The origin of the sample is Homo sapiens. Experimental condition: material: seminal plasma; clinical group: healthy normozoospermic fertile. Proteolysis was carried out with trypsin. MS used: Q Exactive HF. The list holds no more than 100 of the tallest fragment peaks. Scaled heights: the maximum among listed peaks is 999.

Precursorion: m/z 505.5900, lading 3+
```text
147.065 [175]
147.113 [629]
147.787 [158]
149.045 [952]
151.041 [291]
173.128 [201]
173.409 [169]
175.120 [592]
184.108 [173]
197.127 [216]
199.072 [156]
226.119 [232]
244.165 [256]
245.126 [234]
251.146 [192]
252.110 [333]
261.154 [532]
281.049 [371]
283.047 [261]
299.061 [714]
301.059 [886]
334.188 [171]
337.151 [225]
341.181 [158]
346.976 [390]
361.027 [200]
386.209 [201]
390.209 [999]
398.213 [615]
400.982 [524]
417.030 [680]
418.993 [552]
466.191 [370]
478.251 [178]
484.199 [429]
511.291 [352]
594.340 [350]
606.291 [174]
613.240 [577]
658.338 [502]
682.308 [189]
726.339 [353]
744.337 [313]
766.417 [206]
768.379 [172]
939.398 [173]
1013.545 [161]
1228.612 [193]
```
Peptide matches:
  EDKEEILM[+15.9949]LHNK (confident, 99%)
Calculated mass: 1513.7446 Da
Precursor mass error: +2.3 ppm
Matched intensity: 27%
Protein: Cysteine-rich secretory protein LCCL domain-containing 2 (CRISPLD2, Q9H0B8)
Position in protein: 54-65
Taxon: Homo sapiens
Order not fixed by the main ion series: E1-E4, E5-I6
Identified fragments: 147.113 [y1+] | 261.154 [y2+] | 386.209 [y6++] | 398.213 [y3+] | 484.199 [b4-H2O+] | 511.291 [y4+] | 613.240 [b5-H2O+] | 658.338 [y5+] | 726.339 [b6-H2O+] | 744.337 [b6+] | 1013.545 [y8+]